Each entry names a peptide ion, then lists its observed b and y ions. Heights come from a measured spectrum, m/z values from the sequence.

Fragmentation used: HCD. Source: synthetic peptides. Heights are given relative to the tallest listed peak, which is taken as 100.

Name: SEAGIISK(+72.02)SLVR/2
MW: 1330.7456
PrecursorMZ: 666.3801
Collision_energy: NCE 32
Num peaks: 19
175.119 29 y1
217.082 46 b2
274.187 8 y2
288.119 14 b3
345.140 37 b4
381.229 3 y6++
387.271 3 y3
429.732 1 b8++
458.225 13 b5
474.303 13 y4
571.309 3 b6
658.341 6 b7
674.420 21 y5
761.452 73 y6
858.457 3 b8
874.536 100 y7
987.620 20 y8
1044.641 26 y9
1115.678 22 y10

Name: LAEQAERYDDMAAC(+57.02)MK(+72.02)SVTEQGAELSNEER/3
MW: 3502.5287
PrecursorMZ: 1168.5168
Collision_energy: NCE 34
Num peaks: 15
175.119 46 y1
304.162 34 y2
547.247 21 y4
596.267 19 b10++
634.279 44 y5
747.363 38 y6
876.406 32 y7
1004.464 100 y9
1132.523 45 y10
1191.528 53 b10
1261.566 42 y11
1322.568 14 b11
1362.613 93 y12
1464.642 44 b13
1548.714 32 y14

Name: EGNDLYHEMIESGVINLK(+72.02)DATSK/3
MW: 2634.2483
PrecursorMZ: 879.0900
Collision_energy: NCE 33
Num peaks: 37
147.113 12 y1
187.071 4 b2
234.145 14 y2
301.114 1 b3
335.193 17 y3
406.230 23 y4
416.141 4 b4
417.732 4 y7++
521.257 39 y5
529.225 4 b5
531.295 5 y9++
545.219 5 b9++
601.761 5 b10++
666.282 6 b11++
692.289 3 b6
717.378 2 y13++
721.373 58 y6
738.309 5 b13++
829.348 10 b7
834.457 35 y7
948.500 100 y8
957.949 2 b17++
958.390 23 b8
972.491 2 y17++
1061.584 62 y9
1089.431 41 b9
1160.652 6 y10
1201.563 4 b21++
1202.515 31 b10
1217.674 11 y11
1304.706 11 y12
1331.557 12 b11
1418.589 4 b12
1433.748 7 y13
1475.611 20 b13
1574.679 15 b14
1687.763 2 b15

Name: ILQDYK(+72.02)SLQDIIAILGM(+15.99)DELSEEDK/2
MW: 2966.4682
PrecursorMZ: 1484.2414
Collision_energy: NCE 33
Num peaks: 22
147.113 18 y1
227.175 29 b2
262.140 31 y2
355.234 24 b3
391.182 19 y3
470.261 34 b4
520.225 30 y4
607.257 100 y5
633.324 13 b5
720.341 57 y6
833.440 21 b6
849.384 33 y7
920.472 17 b7
964.411 32 y8
1033.556 10 b8
1111.446 9 y9
1168.467 50 y10
1276.642 14 b10
1281.552 47 y11
1394.635 12 y12
1465.673 23 y13
1578.757 10 y14

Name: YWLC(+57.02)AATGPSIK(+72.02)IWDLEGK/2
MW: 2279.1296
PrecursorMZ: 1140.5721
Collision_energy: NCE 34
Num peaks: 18
147.113 4 y1
204.134 22 y2
333.177 15 y3
350.150 100 b2
446.261 20 y4
463.234 16 b3
561.288 23 y5
747.367 57 y6
860.451 31 y7
923.408 2 b8
1060.567 28 y8
1173.651 7 y9
1260.683 4 y10
1357.736 26 y11
1414.758 30 y12
1515.805 20 y13
1586.842 12 y14
1657.880 7 y15